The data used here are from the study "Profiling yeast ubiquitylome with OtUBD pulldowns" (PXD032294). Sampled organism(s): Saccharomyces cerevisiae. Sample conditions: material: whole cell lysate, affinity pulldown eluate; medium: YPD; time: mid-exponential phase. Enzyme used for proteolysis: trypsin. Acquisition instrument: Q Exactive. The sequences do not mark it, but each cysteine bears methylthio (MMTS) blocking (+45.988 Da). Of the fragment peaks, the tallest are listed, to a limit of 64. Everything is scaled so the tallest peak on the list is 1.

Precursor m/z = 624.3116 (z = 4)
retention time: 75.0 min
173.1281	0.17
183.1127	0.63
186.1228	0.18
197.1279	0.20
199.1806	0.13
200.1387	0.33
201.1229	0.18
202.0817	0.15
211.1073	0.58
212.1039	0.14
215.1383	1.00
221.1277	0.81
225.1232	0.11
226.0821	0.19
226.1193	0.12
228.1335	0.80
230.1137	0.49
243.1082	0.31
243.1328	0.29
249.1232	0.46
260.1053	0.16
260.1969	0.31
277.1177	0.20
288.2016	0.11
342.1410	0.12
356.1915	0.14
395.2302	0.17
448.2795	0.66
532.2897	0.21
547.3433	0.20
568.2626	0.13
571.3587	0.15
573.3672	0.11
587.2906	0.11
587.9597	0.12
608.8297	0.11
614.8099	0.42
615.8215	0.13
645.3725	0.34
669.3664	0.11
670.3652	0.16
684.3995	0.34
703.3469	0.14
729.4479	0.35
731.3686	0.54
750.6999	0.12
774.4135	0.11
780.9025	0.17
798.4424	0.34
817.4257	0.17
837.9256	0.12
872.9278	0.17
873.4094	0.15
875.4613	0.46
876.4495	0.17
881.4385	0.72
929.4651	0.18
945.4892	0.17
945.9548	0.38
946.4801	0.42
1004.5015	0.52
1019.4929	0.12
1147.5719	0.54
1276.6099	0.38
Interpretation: LNQTFESNVGKEGYENHVSTLK
Assignment confidence: firm
Molecular formula: C108H168N30O38
Explained intensity: 38%
Protein's organism: Saccharomyces cerevisiae
Observed mass: 2493.217 Da
Residues the ladder does not order: L1-N2, G10-K11, G13-E15, S19-T20, L21-K22
Matched peaks:
mz,ion
260.1969,y2
448.2795,y4
547.3433,y5
684.3995,y6
798.4424,y7
1147.5719,y10
1276.6099,y11
731.3686,y13²⁺
780.9025,y14²⁺
837.9256,y15²⁺
881.4385,y16²⁺
587.9597,y16³⁺
945.9548,y17²⁺
1019.4929,y18²⁺
228.1335,b2
356.1915,b3
872.9278,y16-NH3²⁺
211.1073,b2-NH3
200.1387,a2